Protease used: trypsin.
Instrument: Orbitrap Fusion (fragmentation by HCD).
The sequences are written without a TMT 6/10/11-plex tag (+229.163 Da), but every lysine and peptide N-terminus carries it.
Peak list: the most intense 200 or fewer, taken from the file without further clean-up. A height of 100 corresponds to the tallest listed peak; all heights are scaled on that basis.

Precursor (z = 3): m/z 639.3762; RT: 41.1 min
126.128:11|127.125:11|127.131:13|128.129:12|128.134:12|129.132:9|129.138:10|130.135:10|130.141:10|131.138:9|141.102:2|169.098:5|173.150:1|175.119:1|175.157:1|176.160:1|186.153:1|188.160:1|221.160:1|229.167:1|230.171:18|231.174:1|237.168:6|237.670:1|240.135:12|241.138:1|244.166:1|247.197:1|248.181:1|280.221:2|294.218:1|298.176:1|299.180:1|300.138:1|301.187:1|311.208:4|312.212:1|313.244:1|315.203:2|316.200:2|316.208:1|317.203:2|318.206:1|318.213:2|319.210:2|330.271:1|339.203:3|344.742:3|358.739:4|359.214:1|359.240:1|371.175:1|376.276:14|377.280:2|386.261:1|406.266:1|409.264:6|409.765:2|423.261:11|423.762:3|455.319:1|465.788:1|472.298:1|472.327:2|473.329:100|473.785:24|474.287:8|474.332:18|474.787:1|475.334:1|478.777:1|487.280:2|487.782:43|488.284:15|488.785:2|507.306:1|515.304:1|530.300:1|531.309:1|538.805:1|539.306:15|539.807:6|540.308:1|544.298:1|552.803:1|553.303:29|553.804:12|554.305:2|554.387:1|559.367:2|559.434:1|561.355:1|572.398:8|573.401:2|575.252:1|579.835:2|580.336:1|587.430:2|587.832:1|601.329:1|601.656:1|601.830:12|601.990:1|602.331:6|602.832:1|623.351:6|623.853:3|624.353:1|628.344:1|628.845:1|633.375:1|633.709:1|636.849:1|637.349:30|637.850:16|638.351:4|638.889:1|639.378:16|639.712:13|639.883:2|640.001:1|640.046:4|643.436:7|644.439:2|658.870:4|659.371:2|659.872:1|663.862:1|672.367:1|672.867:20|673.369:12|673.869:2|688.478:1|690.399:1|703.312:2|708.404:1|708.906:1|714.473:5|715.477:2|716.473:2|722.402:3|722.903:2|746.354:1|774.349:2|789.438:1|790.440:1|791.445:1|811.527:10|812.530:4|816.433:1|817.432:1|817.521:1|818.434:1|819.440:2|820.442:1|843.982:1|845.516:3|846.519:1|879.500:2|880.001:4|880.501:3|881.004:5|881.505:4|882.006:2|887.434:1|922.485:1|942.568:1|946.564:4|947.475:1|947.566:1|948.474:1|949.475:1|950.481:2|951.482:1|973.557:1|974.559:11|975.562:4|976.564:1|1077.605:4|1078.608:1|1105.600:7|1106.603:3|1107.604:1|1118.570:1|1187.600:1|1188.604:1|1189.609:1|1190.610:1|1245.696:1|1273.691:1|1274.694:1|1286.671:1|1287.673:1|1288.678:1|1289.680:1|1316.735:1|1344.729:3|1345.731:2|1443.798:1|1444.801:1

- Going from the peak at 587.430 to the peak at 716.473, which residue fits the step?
  Spacing 129.043 -> glutamate (E), residue mass 129.043.

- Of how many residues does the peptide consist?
  11 amino acid residues.

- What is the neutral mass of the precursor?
  1915.107 Da. Working: subtract the proton mass 1.00728 from the m/z, then multiply by 3.

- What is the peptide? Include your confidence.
  KEEEMPAAVPK, 99%

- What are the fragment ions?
  126.13 -> reporter ion | 127.13 -> reporter ion | 127.13 -> reporter ion | 128.13 -> reporter ion | 128.13 -> reporter ion | 129.13 -> reporter ion | 129.14 -> reporter ion | 130.14 -> reporter ion | 130.14 -> reporter ion | 131.14 -> reporter ion | 141.10 -> internal PA-CO | 169.10 -> internal PA | 230.17 -> intact tag | 231.17 -> intact tag 13C | 237.17 -> y2++ | 237.67 -> y2++ 13C | 240.14 -> internal PAA | 241.14 -> internal PAA 13C | 294.22 -> b1++ | 300.14 -> internal MPA | 339.20 -> internal PAAV | 358.74 -> b2++ | 359.24 -> b2++ 13C | 371.18 -> internal MPAA | 376.28 -> y1 | 377.28 -> y1 13C | 406.27 -> y6++ | 423.26 -> b3++ | 423.76 -> b3++ 13C | 455.32 -> y2-H2O | 473.33 -> y2 | 474.33 -> y2 13C | 475.33 -> y2 13C2 | 478.78 -> b4-H2O++ | 487.78 -> b4++ | 488.28 -> b4++ 13C | 488.79 -> b4++ 13C2 | 544.30 -> b5-H2O++ | 553.30 -> b5++ | 553.80 -> b5++ 13C | 554.31 -> b5++ 13C2 | 554.39 -> y3-H2O | 559.43 -> a1 | 572.40 -> y3 | 573.40 -> y3 13C | 587.43 -> b1 | 601.83 -> b6++ | 602.33 -> b6++ 13C | 602.83 -> b6++ 13C2 | 628.34 -> b7-H2O++ | 628.85 -> b7-H2O++ 13C | 633.38 -> precursor-H2O+++ | 633.71 -> precursor-H2O+++ 13C | 637.35 -> b7++ | 637.85 -> b7++ 13C | 638.35 -> b7++ 13C2 | 639.38 -> precursor+++ | 639.71 -> precursor+++ 13C | 640.05 -> precursor+++ 13C2 | 643.44 -> y4 | 644.44 -> y4 13C | 663.86 -> b8-H2O++ | 672.87 -> b8++ | 673.37 -> b8++ 13C | 673.87 -> b8++ 13C2 | 688.48 -> a2 | 714.47 -> y5 | 715.48 -> y5 13C | 716.47 -> b2 | 722.40 -> b9++ | 722.90 -> b9++ 13C | 811.53 -> y6 | 812.53 -> y6 13C | 817.52 -> a3 | 845.52 -> b3 | 846.52 -> b3 13C | 942.57 -> y7 | 946.56 -> a4 | 947.57 -> a4 13C | 974.56 -> b4 | 975.56 -> b4 13C | 976.56 -> b4 13C2 | 1077.61 -> a5 | 1078.61 -> a5 13C | 1105.60 -> b5 | 1106.60 -> b5 13C | 1107.60 -> b5 13C2 | 1245.70 -> a7 | 1273.69 -> b7 | 1274.69 -> b7 13C | 1316.74 -> a8 | 1344.73 -> b8 | 1345.73 -> b8 13C | 1443.80 -> b9 | 1444.80 -> b9 13C

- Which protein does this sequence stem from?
  RNA-binding protein 4F (Rnp4F, Q9W4D2), residues 919 to 929.

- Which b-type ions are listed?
  b1, b2, b3, b4, b5, b6, b7, b8 and b9.

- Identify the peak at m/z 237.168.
  The peak at m/z 237.168 is y2++: the last 2 residues (PK), charge 2+.